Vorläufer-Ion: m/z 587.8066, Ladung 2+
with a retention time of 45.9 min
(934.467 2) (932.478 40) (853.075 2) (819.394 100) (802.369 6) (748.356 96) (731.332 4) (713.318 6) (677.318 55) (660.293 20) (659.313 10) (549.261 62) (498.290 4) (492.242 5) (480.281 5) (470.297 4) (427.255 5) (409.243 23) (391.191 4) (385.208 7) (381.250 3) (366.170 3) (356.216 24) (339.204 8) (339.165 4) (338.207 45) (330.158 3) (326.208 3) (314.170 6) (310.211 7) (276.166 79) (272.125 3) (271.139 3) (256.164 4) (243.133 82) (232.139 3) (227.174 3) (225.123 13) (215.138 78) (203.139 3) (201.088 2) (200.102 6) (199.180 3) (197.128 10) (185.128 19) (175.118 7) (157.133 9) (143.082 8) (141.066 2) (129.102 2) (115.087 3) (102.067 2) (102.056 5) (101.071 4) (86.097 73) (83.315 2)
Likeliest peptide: ELLAAQGTDTR
Match probability: 0.99
Mods: none
Chemical formula: C48H83N15O19
Calculated monoisotopic mass: 1173.5990 Da
Mass error: -0.3 ppm
Bonds covered: 9 of 10
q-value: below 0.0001
Source protein: Probable nitronate monooxygenase (BATR1942_13470, A0ABN3ZDC5)
Residues: 252-262
Precursor neutral mass: 1173.599 Da
Order taken from the database: E1-L2
Assigned peaks: 86.10 immonium L/I; 101.07 immonium Q; 102.06 a_1; 115.09 internal-AA-28; 143.08 internal-AA; 157.13 internal-LA-28; 175.12 y_1; 185.13 internal-LA; 199.18 internal-LL-28; 200.10 internal-AQ; 215.14 a_2; 225.12 b_2-18; 227.17 internal-LL; 243.13 b_2; 256.16 internal-LAA; 271.14 internal-AAQ; 276.17 y_2; 330.16 y_6-18^2+; 338.21 b_3-18; 339.17 y_6^2+; 356.22 b_3; 366.17 y_7-17^2+; 391.19 y_3; 409.24 b_4-18; 427.26 b_4; 470.30 a_5; 480.28 b_5-18; 492.24 y_4; 498.29 b_5; 549.26 y_5; 659.31 y_6-18; 660.29 y_6-17; 677.32 y_6; 731.33 y_7-17; 748.36 y_7; 802.37 y_8-17; 819.39 y_8; 932.48 y_9

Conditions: The sample was sourced from Bacillus atrophaeus ATCC 9372. The sample: strain: ATCC 9372; material: spores; extract: SDS-PAGE single band, trypsin digest. The protein sample was treated with trypsin for digestion. Spectra from Q Exactive HF.